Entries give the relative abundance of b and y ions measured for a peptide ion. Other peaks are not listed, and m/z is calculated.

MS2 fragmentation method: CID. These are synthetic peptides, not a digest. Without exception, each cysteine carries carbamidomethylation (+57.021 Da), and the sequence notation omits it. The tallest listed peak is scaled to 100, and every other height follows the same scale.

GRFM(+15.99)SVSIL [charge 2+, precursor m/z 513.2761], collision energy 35
245.186[7] (y2)
332.218[10] (y3)
391.187[3] (b7++)
431.286[2] (y4)
447.729[100] (b8++)
508.234[2] (b4)
595.266[2] (b5)
694.334[26] (b6)
781.366[15] (b7)
812.422[2] (y7)
894.450[20] (b8)

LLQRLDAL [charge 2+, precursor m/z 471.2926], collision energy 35
203.139[15] (y2)
227.175[40] (b2)
312.713[3] (b5++)
318.166[4] (y3)
355.234[5] (b3)
358.208[100] (y6++)
370.227[5] (b6++)
405.745[58] (b7++)
414.751[17] (y7++)
431.250[4] (y4)
511.335[8] (b4)
587.351[15] (y5)
624.419[14] (b5)
715.410[85] (y6)
739.446[31] (b6)
810.483[44] (b7)
828.494[7] (y7)

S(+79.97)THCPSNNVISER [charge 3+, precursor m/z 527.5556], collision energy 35
175.119[2] (y1)
252.642[2] (y4++)
302.177[1] (y5++)
304.162[2] (y2)
359.198[2] (y6++)
375.617[1] (b6++)
391.194[24] (y3)
406.112[1] (b3)
416.220[1] (y7++)
432.639[7] (b7++)
459.736[6] (y8++)
489.660[37] (b8++)
504.278[100] (y4)
508.262[19] (y9++)
539.195[26] (b9++)
566.143[2] (b4)
588.277[1] (y10++)
595.737[9] (b10++)
603.346[9] (y5)
639.253[8] (b11++)
656.807[1] (y11++)
703.774[2] (b12++)
707.331[3] (y12++)
717.389[3] (y6)
750.228[1] (b6)
831.432[1] (y7)
864.271[2] (b7)
978.314[2] (b8)

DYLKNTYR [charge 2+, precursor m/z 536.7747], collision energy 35
175.119[4] (y1)
277.140[2] (y4++)
279.098[37] (b2)
338.182[3] (y2)
341.188[13] (y5++)
392.182[9] (b3)
397.730[38] (y6++)
439.230[10] (y3)
479.261[100] (y7++)
520.277[2] (b4)
553.273[69] (y4)
634.320[2] (b5)
681.368[60] (y5)
794.452[22] (y6)
898.430[2] (b7)

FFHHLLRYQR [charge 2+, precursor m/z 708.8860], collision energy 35
295.144[3] (b2)
303.178[11] (y2)
432.203[81] (b3)
466.241[45] (y3)
476.269[13] (b7++)
493.288[33] (y7++)
557.801[7] (b8++)
561.818[100] (y8++)
569.262[29] (b4)
622.342[43] (y4)
635.352[19] (y9++)
682.346[60] (b5)
735.426[13] (y5)
795.430[29] (b6)
848.510[19] (y6)
951.531[40] (b7)
985.569[20] (y7)
1114.594[15] (b8)
1122.628[3] (y8)
1242.653[89] (b9)

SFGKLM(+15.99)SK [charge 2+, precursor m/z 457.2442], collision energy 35
147.113[4] (y1)
234.145[6] (y2)
235.108[21] (b2)
247.636[1] (y4++)
292.129[3] (b3)
311.683[2] (y5++)
340.675[42] (b6++)
381.180[9] (y3)
384.191[5] (b7++)
413.728[27] (y7++)
420.224[4] (b4)
494.264[29] (y4)
533.308[6] (b5)
622.359[9] (y5)
679.381[100] (y6)
680.344[35] (b6)
767.376[6] (b7)

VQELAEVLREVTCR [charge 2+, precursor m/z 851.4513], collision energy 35
335.150[5] (y2)
357.177[15] (b3)
436.197[12] (y3)
467.250[2] (y7++)
470.261[5] (b4)
516.785[38] (y8++)
535.266[35] (y4)
541.298[3] (b5)
581.306[5] (y9++)
616.824[9] (y10++)
664.308[35] (y5)
670.341[7] (b6)
673.366[100] (y11++)
684.380[2] (b12++)
737.888[18] (y12++)
764.395[2] (b13++)
769.409[9] (b7)
801.917[7] (y13++)
820.409[37] (y6)
882.493[4] (b8)
933.493[3] (y7)
1032.562[7] (y8)
1038.594[19] (b9)
1161.604[2] (y9)
1167.637[34] (b10)
1232.642[3] (y10)
1266.705[25] (b11)
1367.753[13] (b12)
1527.784[14] (b13)

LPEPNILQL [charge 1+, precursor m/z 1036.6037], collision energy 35
340.187[3] (b3)
373.245[2] (y3)
437.239[2] (b4)
486.329[1] (y4)
551.282[48] (b5)
664.366[61] (b6)
697.424[100] (y6)
777.451[56] (b7)
826.467[5] (y7)
905.509[82] (b8)
923.520[30] (y8)